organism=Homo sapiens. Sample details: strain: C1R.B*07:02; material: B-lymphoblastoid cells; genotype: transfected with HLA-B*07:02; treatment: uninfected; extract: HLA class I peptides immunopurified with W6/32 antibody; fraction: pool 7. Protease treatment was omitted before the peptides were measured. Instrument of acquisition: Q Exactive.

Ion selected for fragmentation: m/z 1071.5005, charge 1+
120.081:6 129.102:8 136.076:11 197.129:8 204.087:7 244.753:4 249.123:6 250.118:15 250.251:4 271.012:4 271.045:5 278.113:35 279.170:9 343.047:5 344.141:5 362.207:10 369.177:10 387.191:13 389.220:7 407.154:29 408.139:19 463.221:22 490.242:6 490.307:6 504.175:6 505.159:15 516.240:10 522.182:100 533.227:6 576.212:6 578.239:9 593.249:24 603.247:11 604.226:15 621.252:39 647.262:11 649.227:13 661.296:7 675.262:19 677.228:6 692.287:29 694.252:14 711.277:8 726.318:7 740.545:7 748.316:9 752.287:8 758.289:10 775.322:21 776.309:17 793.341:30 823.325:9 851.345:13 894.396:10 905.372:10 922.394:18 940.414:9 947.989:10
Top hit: NYEDVATFL
Confidence: 99%
Formula: C49H70N10O17 | Calculated mass: 1070.4920 Da | Error: +1.1 ppm | Bond coverage: 6 of 8 | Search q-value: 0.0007 | Species: Homo sapiens | Measured neutral mass: 1070.493 Da
Matched peaks: 120.081 imm F, 136.076 imm Y, 249.123 int. TF, 250.118 a2, 278.113 b2, 279.170 y2, 362.207 y3-H2O, 407.154 b3, 408.139 int. YED, 504.175 b4-H2O, 505.159 b4-NH3, 522.182 b4, 604.226 b5-NH3, 621.252 b5, 675.262 b6-NH3, 692.287 b6, 775.322 b7-H2O, 776.309 b7-NH3, 793.341 b7, 922.394 b8-H2O